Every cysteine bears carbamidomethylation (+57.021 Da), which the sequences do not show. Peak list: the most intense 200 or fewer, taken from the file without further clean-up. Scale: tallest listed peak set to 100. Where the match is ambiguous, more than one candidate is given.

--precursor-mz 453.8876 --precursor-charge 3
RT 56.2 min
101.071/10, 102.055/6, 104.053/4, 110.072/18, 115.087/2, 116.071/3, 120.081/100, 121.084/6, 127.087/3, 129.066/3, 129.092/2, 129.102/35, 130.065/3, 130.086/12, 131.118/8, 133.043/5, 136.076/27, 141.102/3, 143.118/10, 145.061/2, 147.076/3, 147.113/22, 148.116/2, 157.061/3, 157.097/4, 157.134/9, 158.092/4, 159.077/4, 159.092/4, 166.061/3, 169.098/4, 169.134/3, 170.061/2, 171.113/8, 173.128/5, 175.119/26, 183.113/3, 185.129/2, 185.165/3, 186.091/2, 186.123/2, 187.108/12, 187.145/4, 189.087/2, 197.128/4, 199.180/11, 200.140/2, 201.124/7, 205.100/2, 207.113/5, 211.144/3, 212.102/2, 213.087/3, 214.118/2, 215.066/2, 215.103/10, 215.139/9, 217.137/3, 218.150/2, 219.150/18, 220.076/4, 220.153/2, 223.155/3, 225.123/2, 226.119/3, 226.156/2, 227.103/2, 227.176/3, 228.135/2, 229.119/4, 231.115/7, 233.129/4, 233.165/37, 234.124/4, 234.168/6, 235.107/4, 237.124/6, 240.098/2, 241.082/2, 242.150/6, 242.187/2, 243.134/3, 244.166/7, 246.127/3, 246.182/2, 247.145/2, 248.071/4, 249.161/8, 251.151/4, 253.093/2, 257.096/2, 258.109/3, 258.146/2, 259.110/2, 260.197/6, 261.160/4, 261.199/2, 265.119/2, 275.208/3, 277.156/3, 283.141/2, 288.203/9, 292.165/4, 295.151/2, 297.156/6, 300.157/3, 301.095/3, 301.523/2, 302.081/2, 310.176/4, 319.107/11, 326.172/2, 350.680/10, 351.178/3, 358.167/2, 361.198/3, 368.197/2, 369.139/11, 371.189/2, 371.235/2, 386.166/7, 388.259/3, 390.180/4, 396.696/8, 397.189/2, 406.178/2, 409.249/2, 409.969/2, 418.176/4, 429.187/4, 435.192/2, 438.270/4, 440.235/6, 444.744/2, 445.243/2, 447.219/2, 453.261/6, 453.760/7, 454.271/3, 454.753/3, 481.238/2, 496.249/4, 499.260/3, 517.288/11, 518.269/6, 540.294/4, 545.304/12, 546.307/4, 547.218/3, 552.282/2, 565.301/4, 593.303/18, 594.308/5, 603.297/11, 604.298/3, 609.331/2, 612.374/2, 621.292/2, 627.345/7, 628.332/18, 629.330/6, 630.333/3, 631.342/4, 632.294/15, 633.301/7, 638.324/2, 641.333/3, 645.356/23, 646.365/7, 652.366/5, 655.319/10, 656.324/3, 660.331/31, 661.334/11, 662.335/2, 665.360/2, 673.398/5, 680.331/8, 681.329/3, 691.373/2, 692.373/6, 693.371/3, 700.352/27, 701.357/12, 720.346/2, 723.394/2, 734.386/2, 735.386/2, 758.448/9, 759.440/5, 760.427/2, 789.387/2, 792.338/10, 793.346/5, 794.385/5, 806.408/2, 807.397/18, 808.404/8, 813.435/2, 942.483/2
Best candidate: CSAVEIPYQHR - 99%
Calculated mass: 1358.6401 Da
Bond coverage: 8 of 10
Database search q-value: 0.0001
From protein: Serpin domain-containing protein (DPMN_160153, A0A9D4INI1)
Order not fixed by the main ion series: C1-S2, Q9-H10
Matched peaks: 175.119 [y1] | 440.235 [y3] | 603.297 [y4] | 700.352 [y5] | 350.680 [y5²⁺] | 813.435 [y6] | 942.483 [y7] | 248.071 [b2] | 319.107 [b3] | 418.176 [b4] | 547.218 [b5] | 158.092 [y1-NH3] | 295.151 [y2-NH3] | 301.095 [b3-H2O] | 133.043 [a1] | 220.076 [a2] | 390.180 [a4] | 680.331 [prec²⁺] | 101.071 [imm(Q)] | 102.055 [imm(E)] | 110.072 [imm(H)] | 136.076 [imm(Y)] | 351.178 [y5²⁺ isotope] | 604.298 [y4 isotope] | 701.357 [y5 isotope]

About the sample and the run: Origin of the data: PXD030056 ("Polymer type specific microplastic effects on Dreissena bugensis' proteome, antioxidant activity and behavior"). The origin of the sample is Dreissena rostriformis bugensis. The proteins were cleaved with trypsin. The instrument used was Q Exactive HF-X.